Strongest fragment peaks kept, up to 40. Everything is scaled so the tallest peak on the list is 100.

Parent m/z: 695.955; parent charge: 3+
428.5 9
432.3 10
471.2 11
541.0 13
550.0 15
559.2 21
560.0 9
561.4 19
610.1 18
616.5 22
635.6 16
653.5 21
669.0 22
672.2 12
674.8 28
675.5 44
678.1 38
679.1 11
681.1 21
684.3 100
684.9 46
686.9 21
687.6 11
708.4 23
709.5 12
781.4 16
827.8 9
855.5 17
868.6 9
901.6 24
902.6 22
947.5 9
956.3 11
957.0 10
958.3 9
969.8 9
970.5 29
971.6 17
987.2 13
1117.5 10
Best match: IGETHDGASTM(+15.99)DFM(+15.99)EQER, probability 99%
PTMs: oxidation on M11 and oxidation on M14; Calculated monoisotopic mass: 2084.8415 Da; Bond coverage: 10 of 17; Source protein: Elongation factor G (fusA, A0A1M5ZRX4); Protein positions: 41-58; Neutral mass: 2084.843 Da; Order not shown by the fragments: E3-A8, Q16-R18
Identified fragments: 428.5 y6^2, 432.3 y3, 550.0 b11-H2O^2, 561.4 y4, 610.1 y9^2, 616.5 b12^2, 653.5 y10^2 or b6, 681.1 b13-H2O^2, 708.4 y5, 709.5 y5 iso1, 781.4 b8, 827.8 b15^2, 855.5 y6, 947.5 b17-H2O^2, 958.3 y16^2, 970.5 y7, 971.6 y7 iso1, 987.2 y17^2, 1117.5 y8

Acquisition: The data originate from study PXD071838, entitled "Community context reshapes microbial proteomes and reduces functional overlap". The proteins had been digested by trypsin. Ions fragmented via CID. Fragment masses are of low resolution, good to about 0.5 m/z.